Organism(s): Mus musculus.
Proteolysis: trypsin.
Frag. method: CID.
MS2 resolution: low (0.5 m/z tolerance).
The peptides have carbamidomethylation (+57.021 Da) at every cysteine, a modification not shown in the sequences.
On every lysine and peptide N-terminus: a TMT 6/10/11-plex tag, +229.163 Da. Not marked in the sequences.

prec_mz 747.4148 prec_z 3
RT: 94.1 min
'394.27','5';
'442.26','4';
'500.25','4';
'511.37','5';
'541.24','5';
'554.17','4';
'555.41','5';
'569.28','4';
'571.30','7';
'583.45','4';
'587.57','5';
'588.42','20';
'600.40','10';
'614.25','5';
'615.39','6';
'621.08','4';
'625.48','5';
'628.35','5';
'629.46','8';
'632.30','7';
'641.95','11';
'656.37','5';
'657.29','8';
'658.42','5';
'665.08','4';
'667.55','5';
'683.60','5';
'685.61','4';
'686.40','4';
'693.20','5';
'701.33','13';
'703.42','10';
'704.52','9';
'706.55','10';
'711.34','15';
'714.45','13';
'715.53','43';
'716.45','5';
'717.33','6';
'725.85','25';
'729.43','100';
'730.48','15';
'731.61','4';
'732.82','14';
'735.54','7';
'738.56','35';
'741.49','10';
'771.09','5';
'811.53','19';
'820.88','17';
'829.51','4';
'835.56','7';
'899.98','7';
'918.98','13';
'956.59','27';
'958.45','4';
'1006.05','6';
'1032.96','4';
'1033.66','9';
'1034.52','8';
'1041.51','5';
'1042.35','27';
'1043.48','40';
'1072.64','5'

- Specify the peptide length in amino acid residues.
  Peptide length = 15 residues.

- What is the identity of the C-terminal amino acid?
  The residue is arginine (R).

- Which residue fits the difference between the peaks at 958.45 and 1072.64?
  gap=114.19; residue=asparagine (N); residue mass=114.04

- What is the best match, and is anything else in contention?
  - VLEEEENKPNPVTQR (high)

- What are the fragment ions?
  442.26 (b2) | 571.30 (b3) | 600.40 (y5) | 641.95 (y9++) | 706.55 (y10++ or b8-H2O++) | 714.45 (y6) | 715.53 (b8++) | 741.49 (parent-H2O+++) | 771.09 (y11++) | 811.53 (y7 or b5-H2O) | 820.88 (b10++) | 829.51 (b5) | 835.56 (y12++) | 899.98 (y13++) | 918.98 (b12++) | 956.59 (y14++) | 958.45 (b6) | 1033.66 (b14++) | 1072.64 (b7)